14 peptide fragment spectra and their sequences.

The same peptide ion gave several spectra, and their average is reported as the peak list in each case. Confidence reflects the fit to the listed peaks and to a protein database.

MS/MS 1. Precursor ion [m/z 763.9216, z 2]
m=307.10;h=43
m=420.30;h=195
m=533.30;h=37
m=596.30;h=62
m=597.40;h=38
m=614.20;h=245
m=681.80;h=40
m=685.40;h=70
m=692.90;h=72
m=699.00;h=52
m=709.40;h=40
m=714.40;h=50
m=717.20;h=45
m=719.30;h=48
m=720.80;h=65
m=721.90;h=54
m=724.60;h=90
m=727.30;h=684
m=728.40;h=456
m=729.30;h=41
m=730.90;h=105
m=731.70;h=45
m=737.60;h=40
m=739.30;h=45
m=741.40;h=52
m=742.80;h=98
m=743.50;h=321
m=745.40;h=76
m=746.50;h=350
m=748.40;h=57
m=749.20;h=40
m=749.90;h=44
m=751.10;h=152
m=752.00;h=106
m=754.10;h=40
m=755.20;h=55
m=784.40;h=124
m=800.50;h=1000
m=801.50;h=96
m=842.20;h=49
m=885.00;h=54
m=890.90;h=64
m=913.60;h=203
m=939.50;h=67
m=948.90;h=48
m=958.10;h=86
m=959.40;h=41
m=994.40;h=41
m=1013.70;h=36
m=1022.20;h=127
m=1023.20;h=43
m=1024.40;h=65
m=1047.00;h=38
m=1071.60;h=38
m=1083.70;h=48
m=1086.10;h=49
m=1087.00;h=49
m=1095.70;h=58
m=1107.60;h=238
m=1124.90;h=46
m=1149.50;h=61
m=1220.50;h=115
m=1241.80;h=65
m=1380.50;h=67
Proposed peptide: HTNCSSLGLLLIQK (good)
Explained peaks: b8 at 800.50 | y6 at 727.30 | b7 at 743.50 | y5 at 614.20 | b9 at 913.60 | y7 at 784.40 | b8 isotope at 801.50 | b13 at 1380.50 | y5-H2O at 596.30 | y6-H2O at 709.40 | y10 at 1071.60

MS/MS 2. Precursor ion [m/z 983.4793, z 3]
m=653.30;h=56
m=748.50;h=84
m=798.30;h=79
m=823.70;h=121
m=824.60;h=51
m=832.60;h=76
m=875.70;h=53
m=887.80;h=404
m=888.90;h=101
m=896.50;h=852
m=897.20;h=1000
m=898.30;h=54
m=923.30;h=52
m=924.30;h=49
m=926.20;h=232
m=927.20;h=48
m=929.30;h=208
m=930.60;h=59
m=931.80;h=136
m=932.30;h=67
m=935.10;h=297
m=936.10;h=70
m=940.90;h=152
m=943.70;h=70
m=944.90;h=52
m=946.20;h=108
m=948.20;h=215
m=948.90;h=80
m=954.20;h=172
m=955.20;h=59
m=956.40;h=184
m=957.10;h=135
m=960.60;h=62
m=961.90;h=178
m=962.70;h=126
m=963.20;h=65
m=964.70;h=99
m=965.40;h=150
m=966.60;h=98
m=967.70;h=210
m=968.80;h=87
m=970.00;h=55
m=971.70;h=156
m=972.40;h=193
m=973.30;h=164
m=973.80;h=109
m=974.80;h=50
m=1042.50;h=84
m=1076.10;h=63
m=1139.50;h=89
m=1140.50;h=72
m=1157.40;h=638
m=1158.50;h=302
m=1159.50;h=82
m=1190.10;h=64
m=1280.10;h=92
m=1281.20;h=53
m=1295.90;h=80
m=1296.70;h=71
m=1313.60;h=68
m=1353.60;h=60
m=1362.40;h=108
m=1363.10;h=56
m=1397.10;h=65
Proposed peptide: KPDQTLDEDDPGAAPLKGSGSHLNDKDK (good)
Explained peaks: y18++ or b17++ at 896.50 | y11 or b10 at 1157.40 | y8 at 956.40 | y19++ at 954.20 | y27+++ at 940.90 | y26++ at 1362.40 | b25++ at 1280.10 | y11-H2O or b10-H2O at 1139.50 | b9 at 1042.50 | y14++ at 748.50 | b7 at 798.30 | b16++ at 832.60 | y23++ at 1190.10 | y21++ at 1076.10

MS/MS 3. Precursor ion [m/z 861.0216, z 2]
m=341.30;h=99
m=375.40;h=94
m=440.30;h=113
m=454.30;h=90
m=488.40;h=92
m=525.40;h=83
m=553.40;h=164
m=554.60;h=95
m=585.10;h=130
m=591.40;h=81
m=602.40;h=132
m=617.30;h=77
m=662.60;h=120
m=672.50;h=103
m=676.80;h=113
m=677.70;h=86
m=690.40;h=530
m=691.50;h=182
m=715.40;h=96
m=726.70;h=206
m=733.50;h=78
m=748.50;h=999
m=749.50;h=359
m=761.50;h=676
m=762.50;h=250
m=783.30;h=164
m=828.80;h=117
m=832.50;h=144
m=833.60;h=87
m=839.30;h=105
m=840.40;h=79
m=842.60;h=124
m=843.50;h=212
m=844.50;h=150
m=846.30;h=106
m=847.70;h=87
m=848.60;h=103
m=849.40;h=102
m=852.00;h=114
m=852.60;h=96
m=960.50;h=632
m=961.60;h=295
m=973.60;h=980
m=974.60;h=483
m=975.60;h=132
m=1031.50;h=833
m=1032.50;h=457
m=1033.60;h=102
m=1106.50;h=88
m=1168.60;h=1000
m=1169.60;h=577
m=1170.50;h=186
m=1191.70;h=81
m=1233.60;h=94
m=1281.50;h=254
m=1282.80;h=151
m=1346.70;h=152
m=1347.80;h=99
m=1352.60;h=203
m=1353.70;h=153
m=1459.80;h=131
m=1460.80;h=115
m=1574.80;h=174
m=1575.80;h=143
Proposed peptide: GVLVALHAVLPYLLDK (firm)
Explained peaks: y10 at 1168.60 | y6 at 748.50 | b10 at 973.60 | y9 at 1031.50 | b8 at 761.50 | y8 at 960.50 | y10 isotope at 1169.60 | b7 at 690.40 | b10 isotope at 974.60 | y9 isotope at 1032.50 | y6 isotope at 749.50 | y8 isotope at 961.60 | y11 at 1281.50 | b8 isotope at 762.50 | y13++ at 726.70 | y12 at 1352.60 | b7 isotope at 691.50 | b15 at 1574.80 | b6 at 553.40 | y12 isotope at 1353.70 | b13 at 1346.70 | y15++ or a9 at 832.50 | b15 isotope at 1575.80 | b14 at 1459.80 | y10++ at 585.10 | b9-H2O at 842.60 | b14 isotope at 1460.80 | precursor-H2O++ at 852.00 | y12++ at 676.80 | b5 at 440.30 | b7-H2O at 672.50 | b13 isotope at 1347.80 | a4 at 341.30 | b12 at 1233.60 | y3 at 375.40 | y4 at 488.40 | a6 at 525.40 | a8 at 733.50 | b12++ at 617.30

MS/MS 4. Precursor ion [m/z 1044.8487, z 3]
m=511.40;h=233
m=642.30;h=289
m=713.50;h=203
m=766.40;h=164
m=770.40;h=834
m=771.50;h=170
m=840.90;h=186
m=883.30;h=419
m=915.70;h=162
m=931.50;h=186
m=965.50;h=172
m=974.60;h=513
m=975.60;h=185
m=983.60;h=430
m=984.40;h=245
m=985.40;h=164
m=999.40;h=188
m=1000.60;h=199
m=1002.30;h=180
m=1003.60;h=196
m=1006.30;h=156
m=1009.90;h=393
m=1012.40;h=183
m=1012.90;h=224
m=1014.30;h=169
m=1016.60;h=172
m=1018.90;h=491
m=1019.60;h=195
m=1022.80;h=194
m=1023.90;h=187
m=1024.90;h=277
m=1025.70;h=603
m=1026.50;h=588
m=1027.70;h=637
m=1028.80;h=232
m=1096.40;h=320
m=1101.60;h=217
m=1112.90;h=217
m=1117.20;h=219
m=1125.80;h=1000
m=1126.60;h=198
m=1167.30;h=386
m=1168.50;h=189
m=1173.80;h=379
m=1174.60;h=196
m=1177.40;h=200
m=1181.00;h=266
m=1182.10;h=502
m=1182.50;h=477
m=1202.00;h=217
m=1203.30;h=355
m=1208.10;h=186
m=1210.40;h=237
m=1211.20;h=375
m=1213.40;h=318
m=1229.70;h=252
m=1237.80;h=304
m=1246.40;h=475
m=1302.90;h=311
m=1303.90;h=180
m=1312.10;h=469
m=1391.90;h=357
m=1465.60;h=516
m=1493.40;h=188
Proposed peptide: LMAEVGHFEPVNQVVESVANVIGAMC[+57.0215]FGK (good)
Explained peaks: b21++ at 1125.80 | y7 at 770.40 | b27++ at 1465.60 | b18-H2O++ at 974.60 | b22++ at 1182.10 | b19++ at 1018.90 | b24++ at 1246.40 | b25++ at 1312.10 | b18++ at 983.60 | y8 at 883.30 | y11 at 1167.30 | b26++ at 1391.90 | y10 at 1096.40 | y5 at 642.30 | b11 at 1210.40 | y11 isotope at 1168.50 | y16++ at 840.90 | y7 isotope at 771.50 | b9 at 1014.30

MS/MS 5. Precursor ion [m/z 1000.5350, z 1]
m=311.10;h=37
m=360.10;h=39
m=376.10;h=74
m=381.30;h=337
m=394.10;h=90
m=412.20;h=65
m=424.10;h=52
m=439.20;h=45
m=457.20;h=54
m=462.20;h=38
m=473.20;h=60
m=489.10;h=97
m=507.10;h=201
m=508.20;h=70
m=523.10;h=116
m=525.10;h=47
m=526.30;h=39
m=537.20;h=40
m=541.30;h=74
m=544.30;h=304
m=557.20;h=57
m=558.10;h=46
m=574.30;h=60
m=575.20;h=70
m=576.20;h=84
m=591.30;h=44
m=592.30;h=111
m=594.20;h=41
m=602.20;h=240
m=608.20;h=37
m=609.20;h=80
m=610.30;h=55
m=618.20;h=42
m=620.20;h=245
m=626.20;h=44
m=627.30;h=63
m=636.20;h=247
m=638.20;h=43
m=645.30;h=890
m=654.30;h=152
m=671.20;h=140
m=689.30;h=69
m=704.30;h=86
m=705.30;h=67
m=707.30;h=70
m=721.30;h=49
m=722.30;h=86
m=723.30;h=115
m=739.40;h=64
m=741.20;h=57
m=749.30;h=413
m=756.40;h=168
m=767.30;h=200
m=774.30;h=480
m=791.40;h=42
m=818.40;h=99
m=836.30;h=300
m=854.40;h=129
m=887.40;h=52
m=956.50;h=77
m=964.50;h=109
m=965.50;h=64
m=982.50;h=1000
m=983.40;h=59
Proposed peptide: LIETYFSK (firm)
Explained peaks: precursor-H2O at 982.50 | y5 at 645.30 | y6 at 774.30 | b6-H2O at 749.30 | y3 at 381.30 | y4 at 544.30 | b7-H2O at 836.30 | b5 at 620.20 | b5-H2O at 602.20 | b6 at 767.30 | y6-H2O at 756.40 | b7 at 854.40 | a5 at 592.30 | b4-H2O at 439.20

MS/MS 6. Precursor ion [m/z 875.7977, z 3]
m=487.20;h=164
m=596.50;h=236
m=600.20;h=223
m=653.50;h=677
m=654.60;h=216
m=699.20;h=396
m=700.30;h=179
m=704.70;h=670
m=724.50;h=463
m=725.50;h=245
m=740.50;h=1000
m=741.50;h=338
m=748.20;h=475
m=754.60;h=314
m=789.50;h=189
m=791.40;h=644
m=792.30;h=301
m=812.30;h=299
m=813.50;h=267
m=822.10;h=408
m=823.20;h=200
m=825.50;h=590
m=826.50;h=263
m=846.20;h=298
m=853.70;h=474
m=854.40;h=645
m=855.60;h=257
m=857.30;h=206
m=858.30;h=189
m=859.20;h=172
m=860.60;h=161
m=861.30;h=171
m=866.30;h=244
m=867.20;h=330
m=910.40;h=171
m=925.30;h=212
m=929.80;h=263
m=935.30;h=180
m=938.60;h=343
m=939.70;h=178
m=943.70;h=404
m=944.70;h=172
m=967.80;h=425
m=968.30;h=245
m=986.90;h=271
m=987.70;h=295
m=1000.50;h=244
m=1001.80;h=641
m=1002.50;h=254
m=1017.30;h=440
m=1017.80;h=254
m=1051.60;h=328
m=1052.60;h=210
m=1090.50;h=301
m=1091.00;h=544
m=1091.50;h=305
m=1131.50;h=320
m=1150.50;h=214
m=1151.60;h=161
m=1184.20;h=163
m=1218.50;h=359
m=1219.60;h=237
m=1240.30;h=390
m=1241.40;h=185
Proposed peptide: IGFGAFVDKPVSPYM[+15.9949]FISPPQAIK (firm)
Explained peaks: y7 at 740.50 | y6 at 653.50 | y12++ at 704.70 | y19++ at 1091.00 | y13++ at 748.20 | y8 at 853.70 | y18++ at 1017.30 | y17++ at 967.80 | b17++ at 943.70 | b23++ at 1240.30 | y7 isotope at 741.50 | b11 at 1131.50 | y15++ at 846.20 | y9 at 1000.50 | y6 isotope at 654.60 | b8-H2O at 789.50 | y16++ at 910.40

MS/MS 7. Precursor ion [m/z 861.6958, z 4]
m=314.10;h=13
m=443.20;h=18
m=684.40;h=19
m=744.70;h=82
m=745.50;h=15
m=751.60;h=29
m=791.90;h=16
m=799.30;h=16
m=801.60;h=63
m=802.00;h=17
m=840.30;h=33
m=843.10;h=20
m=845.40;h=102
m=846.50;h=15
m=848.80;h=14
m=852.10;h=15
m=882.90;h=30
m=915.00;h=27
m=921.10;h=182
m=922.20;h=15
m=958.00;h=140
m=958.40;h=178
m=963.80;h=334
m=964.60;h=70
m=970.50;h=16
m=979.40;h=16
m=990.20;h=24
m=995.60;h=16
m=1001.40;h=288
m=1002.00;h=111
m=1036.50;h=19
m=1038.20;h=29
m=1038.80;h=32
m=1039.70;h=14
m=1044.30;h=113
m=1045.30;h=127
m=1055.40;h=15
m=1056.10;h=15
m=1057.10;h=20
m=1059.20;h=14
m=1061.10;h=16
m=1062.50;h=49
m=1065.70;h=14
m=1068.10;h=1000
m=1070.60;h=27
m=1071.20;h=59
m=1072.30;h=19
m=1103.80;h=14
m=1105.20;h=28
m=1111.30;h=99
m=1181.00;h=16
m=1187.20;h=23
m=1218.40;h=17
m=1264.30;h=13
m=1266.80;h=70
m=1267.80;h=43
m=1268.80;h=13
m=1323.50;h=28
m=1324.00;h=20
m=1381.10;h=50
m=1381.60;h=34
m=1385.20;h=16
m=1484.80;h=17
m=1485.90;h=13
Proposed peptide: IEAELQDIC[+57.0215]SDVLELLDKYLILNATHAESK (firm)
Explained peaks: y28+++ at 1068.10 | y25+++ at 963.80 | y26+++ at 1001.40 | y24+++ at 921.10 | y27+++ at 1044.30 | y29+++ at 1111.30 | y13++ at 744.70 | y22++ at 1266.80 | y24++ at 1381.10 | y8-NH3 at 840.30 | y23++ at 1323.50

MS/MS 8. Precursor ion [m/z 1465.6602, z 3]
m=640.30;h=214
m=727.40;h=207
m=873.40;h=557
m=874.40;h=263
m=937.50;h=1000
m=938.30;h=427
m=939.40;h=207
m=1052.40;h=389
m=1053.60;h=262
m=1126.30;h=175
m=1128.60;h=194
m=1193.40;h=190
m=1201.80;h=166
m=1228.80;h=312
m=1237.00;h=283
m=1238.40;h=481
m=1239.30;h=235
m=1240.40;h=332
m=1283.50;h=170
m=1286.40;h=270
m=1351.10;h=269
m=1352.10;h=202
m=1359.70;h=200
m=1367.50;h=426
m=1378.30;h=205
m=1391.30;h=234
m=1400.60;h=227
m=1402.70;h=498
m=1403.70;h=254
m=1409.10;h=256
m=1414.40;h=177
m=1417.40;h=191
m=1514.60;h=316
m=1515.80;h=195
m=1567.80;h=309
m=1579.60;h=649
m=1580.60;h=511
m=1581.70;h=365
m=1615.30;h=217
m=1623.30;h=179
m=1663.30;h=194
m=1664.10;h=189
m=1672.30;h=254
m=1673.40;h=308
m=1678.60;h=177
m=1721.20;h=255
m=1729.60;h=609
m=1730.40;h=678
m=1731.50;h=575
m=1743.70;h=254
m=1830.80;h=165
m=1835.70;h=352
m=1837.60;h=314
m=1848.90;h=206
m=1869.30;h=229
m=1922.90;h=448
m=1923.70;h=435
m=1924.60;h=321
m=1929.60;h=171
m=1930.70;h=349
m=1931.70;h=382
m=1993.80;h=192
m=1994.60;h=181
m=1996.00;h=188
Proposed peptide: M[+15.9949]C[+57.0215]PETEEQEDDHLSIVTLEEAPFVIVESVDPLSGTC[+57.0215]M[+15.9949]R (good)
Explained peaks: y8 at 937.50 | y14 at 1579.60 | b30++ at 1729.60 | y14 isotope at 1580.60 | y11 at 1238.40 | y17 at 1922.90 | y12 at 1367.50 | y9 at 1052.40 | b26++ at 1514.60 | b21++ at 1237.00 | y9 isotope at 1053.60 | b24++ at 1409.10 | b30-NH3++ or b30-H2O++ at 1721.20 | b29++ at 1672.30 | y11 isotope at 1239.30 | b33-H2O++ at 1869.30 | y5 at 640.30 | y6 at 727.40 | b29-H2O++ at 1663.30 | y18 at 1993.80 | y35++ at 1996.00 | y15 at 1678.60 | y20++ at 1126.30 | b16 at 1929.60 | y23++ at 1283.50 | b20++ at 1201.80 | b15 at 1830.80

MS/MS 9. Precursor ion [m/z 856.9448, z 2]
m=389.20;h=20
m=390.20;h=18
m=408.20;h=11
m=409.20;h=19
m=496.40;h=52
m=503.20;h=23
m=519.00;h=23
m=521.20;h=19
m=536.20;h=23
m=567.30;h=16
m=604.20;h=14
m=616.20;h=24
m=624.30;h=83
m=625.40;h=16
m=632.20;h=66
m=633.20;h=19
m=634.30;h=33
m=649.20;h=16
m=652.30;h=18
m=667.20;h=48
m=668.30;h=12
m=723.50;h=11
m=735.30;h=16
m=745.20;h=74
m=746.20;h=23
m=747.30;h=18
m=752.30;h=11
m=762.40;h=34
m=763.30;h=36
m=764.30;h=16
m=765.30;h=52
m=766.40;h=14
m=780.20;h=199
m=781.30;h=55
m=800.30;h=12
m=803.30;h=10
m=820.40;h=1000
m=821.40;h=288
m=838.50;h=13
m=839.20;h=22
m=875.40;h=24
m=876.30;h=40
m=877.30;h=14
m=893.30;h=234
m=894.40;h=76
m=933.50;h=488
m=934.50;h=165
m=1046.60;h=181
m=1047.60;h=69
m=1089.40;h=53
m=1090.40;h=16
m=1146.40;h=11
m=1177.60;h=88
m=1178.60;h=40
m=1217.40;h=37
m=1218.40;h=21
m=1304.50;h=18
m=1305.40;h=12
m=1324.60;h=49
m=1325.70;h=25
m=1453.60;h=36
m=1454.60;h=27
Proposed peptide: IIDPKRPLM[+15.9949]PEECR (firm)
Explained peaks: b7 at 820.40 | b8 at 933.50 | b7 isotope at 821.40 | y7 at 893.30 | y6 at 780.20 | b8 isotope at 934.50 | b10 at 1177.60 | y7 isotope at 894.40 | y6 isotope at 781.30 | b10 isotope at 1178.60 | y7-NH3 at 876.30 | y6-NH3 at 763.30 | y5-NH3 at 616.20 | y7-H2O at 875.40 | y4 at 536.20 | y6-NH3 isotope at 764.30 | y7-NH3 isotope at 877.30

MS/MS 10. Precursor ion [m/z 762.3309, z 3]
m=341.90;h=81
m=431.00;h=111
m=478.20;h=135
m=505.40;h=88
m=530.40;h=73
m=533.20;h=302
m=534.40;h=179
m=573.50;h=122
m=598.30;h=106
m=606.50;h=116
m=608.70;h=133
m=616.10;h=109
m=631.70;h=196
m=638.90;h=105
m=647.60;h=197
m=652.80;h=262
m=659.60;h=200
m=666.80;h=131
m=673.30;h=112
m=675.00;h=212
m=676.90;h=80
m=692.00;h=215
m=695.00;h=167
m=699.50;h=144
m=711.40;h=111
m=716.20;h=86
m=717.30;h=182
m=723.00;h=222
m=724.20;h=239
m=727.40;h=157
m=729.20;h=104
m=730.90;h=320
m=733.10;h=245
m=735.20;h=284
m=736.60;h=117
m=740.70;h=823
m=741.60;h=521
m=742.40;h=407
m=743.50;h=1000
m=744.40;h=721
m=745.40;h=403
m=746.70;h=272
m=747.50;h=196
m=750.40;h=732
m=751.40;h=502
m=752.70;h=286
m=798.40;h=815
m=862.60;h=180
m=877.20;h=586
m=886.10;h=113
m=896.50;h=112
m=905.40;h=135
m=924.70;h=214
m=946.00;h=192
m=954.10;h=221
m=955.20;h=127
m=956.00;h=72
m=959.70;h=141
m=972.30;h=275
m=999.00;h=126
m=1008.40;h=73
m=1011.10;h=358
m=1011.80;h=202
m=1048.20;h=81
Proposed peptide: GREPASC[+57.0215]EGLC[+57.0215]GGGVGAHGDADR (firm)
Explained peaks: y22+++ at 743.50 | y8 at 798.40 | b18++ at 877.20 | y5 at 533.20 | b14++ at 695.00 | b19++ at 905.40 | b6 at 598.30

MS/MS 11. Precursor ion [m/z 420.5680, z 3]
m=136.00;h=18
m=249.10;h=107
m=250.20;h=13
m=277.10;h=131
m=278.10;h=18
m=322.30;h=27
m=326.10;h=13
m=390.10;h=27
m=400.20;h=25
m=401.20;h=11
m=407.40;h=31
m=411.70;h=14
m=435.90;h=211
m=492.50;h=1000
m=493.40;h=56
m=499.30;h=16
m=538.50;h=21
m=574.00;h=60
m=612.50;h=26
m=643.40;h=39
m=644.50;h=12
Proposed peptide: LYLGGLPAHYR (firm)
Explained peaks: y9++ at 492.50 | y8++ at 435.90 | b2 at 277.10 | a2 at 249.10 | y10++ at 574.00 | y5 at 643.40 | y7++ at 407.40 | y5++ at 322.30 | b3 at 390.10 | y5 isotope at 644.50

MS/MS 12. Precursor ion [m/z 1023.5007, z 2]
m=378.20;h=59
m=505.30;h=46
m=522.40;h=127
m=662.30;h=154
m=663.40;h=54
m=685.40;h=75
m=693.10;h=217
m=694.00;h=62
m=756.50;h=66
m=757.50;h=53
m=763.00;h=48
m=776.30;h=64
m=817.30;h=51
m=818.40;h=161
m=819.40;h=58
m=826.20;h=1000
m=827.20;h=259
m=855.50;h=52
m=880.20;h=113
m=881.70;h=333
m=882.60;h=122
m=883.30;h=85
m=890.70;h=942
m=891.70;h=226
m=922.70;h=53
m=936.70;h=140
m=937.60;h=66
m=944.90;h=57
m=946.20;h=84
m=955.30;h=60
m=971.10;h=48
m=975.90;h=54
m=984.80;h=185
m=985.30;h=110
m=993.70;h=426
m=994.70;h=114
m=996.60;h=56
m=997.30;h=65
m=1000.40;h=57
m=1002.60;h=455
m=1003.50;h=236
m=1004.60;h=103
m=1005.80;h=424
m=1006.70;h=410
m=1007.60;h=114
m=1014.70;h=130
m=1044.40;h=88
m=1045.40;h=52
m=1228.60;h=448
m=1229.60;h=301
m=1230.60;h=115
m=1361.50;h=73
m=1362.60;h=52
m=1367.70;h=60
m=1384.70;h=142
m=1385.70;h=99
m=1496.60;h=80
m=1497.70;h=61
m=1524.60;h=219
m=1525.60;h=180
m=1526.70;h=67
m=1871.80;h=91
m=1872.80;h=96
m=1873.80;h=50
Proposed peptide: HEEHERPEFVAYPHLR (firm)
Explained peaks: y13++ at 826.20 | y14++ at 890.70 | y8 at 1002.60 | y10 at 1228.60 | y14-H2O++ at 881.70 | y10 isotope at 1229.60 | y8 isotope at 1003.50 | b12 at 1524.60 | y11++ at 693.10 | b12 isotope at 1525.60 | b6 at 818.40 | b5 at 662.30 | y11 at 1384.70 | b15++ at 936.70 | precursor-H2O++ at 1014.70 | y4 at 522.40 | b14++ at 880.20 | y11 isotope at 1385.70 | b15 isotope at 1872.80 | b15 at 1871.80 | b8 at 1044.40 | y15-H2O++ at 946.20 | y5 at 685.40 | y6 at 756.50 | y11-NH3 at 1367.70 | y15++ at 955.30 | b3-H2O at 378.20 | b6 isotope at 819.40 | b5 isotope at 663.40 | y7 at 855.50 | b8 isotope at 1045.40 | b12++ at 763.00

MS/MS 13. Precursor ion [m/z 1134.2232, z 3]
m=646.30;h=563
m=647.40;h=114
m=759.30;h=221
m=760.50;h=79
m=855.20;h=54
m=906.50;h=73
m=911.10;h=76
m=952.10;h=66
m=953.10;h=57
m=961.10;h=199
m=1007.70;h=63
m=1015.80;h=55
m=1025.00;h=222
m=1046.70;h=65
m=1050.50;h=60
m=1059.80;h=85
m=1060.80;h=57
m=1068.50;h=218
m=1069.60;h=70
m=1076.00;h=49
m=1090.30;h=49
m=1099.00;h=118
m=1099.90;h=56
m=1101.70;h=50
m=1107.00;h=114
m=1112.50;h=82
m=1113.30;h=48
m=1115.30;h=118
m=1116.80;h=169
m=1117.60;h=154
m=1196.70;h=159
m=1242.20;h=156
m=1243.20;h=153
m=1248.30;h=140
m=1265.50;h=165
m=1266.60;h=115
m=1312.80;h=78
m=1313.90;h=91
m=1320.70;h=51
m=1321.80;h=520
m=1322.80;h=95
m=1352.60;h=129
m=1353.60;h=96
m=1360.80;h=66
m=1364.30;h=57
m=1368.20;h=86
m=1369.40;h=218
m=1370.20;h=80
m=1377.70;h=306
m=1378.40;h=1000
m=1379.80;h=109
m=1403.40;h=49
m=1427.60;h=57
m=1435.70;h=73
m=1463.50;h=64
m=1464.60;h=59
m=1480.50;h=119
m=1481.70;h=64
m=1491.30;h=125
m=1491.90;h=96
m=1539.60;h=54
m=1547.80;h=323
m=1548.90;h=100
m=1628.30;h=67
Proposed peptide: NHELSGLNQEELAC[+57.0215]LLVQSDPFFLPEIC[+57.0215]K (good)
Explained peaks: b24++ at 1378.40 | y5 at 646.30 | b23++ at 1321.80 | b27++ at 1547.80 | b18++ at 1025.00 | y6 at 759.30 | b19++ at 1068.50 | b17++ at 961.10 | y10 at 1265.50 | b22++ at 1248.30 | y11 at 1352.60 | b26++ at 1491.30 | y12 at 1480.50 | y10 isotope at 1266.60 | y5 isotope at 647.40 | y11 isotope at 1353.60 | b13 at 1435.70 | y7 at 906.50 | y12 isotope at 1481.70 | y12-NH3 at 1463.50 | y12-NH3 isotope at 1464.60 | y18++ at 1076.00

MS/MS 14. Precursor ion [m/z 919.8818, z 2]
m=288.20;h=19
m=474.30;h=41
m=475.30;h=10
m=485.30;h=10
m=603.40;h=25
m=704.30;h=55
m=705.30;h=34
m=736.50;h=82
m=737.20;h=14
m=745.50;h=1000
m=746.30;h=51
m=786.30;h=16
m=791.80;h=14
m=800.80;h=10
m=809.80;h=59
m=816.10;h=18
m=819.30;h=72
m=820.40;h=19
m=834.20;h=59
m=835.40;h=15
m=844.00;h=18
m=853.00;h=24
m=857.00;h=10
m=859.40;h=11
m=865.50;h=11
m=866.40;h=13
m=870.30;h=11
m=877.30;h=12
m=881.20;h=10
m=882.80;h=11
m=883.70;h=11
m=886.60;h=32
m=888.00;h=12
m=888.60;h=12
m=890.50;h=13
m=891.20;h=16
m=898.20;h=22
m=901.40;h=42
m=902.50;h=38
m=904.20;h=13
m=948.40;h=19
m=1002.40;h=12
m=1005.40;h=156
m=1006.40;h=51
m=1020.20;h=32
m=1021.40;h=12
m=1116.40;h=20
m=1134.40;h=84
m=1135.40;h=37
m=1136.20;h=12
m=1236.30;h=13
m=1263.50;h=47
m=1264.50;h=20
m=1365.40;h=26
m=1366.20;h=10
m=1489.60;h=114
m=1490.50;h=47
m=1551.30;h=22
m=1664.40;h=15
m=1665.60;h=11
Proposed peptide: GYEPEEEGEDTEGELR (firm)
Explained peaks: y13++ at 745.50 | y9 at 1005.40 | y13 at 1489.60 | y10 at 1134.40 | y13-H2O++ at 736.50 | y7 at 819.30 | b7 at 834.20 | y14++ at 809.80 | y6 at 704.30 | y9 isotope at 1006.40 | y13 isotope at 1490.50 | y11 at 1263.50 | y4 at 474.30 | b10 at 1135.40 | b9 at 1020.20 | b12 at 1365.40 | y5 at 603.40 | y11 isotope at 1264.50 | y7 isotope at 820.40 | y2 at 288.20 | y4 isotope at 475.30

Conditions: This sample is of Rattus norvegicus origin. Fragmentation was carried out by CID. Expect fragment mass errors of up to 0.5 m/z.